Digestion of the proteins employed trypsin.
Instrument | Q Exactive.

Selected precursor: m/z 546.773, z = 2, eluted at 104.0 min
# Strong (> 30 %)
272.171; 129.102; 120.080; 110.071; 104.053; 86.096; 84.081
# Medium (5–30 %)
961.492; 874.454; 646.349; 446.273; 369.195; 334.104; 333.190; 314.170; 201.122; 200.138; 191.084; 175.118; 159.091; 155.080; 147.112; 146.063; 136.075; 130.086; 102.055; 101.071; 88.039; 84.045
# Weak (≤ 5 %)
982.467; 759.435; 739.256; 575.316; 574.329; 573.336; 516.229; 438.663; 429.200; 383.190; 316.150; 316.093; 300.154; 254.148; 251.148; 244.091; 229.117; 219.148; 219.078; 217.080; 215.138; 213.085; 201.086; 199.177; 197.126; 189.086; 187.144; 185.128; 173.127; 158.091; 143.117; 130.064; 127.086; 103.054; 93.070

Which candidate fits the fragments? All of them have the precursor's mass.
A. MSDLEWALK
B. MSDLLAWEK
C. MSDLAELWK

C
Matching the b and y ions to the spectrum gives 7 for A, 7 for B and 10 for C.

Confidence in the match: very strong
Peaks accounted for: 86.096 = imm. L/I | 104.053 = imm. M | 129.102 = y1-H2O | 84.081 = imm. K-NH3 | 84.045 = imm. E-H2O | 333.190 = y2 | 147.112 = y1 | 159.091 = imm. W | 961.492 = y8 | 102.055 = imm. E | 191.084 = a2 | 646.349 = y5 | 446.273 = y3 | 874.454 = y7 | 130.086 = y1-NH3 | 88.039 = imm. D | 314.170 = internal LAE | 334.104 = b3 | 316.150 = internal SDL | 575.316 = y4 | 759.435 = y6 | 219.078 = b2 | 316.093 = b3-H2O | 300.154 = internal DLA